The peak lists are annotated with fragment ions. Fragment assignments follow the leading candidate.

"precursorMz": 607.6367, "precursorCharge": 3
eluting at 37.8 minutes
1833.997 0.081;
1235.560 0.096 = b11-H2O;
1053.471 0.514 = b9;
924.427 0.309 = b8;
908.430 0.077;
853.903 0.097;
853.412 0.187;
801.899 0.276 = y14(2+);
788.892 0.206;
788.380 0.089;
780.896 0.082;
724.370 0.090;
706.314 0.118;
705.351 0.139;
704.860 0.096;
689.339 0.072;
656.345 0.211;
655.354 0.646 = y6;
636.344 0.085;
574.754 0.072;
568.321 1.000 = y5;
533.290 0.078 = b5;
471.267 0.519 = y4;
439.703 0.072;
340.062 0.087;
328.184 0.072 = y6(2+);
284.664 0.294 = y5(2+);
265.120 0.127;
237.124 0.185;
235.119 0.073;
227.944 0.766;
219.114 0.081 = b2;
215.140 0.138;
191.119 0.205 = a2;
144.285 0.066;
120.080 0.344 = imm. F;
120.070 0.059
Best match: AFTGREFDELSPPAQR
Assignment confidence: 0.90
Alternatives: none
PTMs: none
Chemical formula: C80H121N23O26
Calculated mass: 1819.8853 Da
Mass error: +1.6 ppm
Intensity explained: 58%
Backbone bonds with an ion: 7 of 15
Taxon: Heterocephalus glaber
Observed mass: 1819.888 Da

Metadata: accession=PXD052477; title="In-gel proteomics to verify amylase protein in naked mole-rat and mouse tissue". Species in the dataset: Mus musculus and Heterocephalus glaber. Conditions of this sample: extract: in-gel tryptic digest. The digest was prepared with trypsin. Spectra from Orbitrap Exploris 480, fragmentation method HCD.